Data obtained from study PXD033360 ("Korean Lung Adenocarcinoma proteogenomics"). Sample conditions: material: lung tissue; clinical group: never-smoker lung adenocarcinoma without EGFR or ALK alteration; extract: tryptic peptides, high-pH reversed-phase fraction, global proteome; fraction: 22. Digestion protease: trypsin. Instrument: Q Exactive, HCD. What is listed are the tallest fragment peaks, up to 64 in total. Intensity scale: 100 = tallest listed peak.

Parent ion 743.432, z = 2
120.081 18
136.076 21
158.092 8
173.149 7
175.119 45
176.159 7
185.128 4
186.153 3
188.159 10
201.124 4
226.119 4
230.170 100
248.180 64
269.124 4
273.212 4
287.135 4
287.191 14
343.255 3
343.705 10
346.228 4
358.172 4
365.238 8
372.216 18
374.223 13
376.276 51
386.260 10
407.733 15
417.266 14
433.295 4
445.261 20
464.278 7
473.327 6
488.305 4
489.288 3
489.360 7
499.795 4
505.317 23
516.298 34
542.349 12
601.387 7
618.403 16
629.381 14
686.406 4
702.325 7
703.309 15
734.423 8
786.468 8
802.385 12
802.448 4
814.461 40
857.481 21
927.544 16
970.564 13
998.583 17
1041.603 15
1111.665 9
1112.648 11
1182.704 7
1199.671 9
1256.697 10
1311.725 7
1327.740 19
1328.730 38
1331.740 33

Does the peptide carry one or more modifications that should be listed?
Yes, a TMT 6/10/11-plex tag on the N-terminus.

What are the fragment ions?
175.119: y1; 857.481: y9; 970.564: y10; 1041.603: y11; 1112.648: y12; 1199.671: y13; 287.191: b1; 374.223: b2; 445.261: b3; 516.298: b4; 629.381: b5; 686.406: b6; 814.461: b8; 927.544: b9; 998.583: b10; 1111.665: b11; 1182.704: b12; 158.092: y1-NH3; 287.135: y2-NH3; 358.172: y3-NH3; 346.228: a2; 417.266: a3; 488.305: a4; 601.387: a5; 786.468: a8; 734.423: precursor-H2O++; 230.170: tag ion

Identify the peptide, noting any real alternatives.
(+229.16)-GSAALGGALALAER, probability 0.99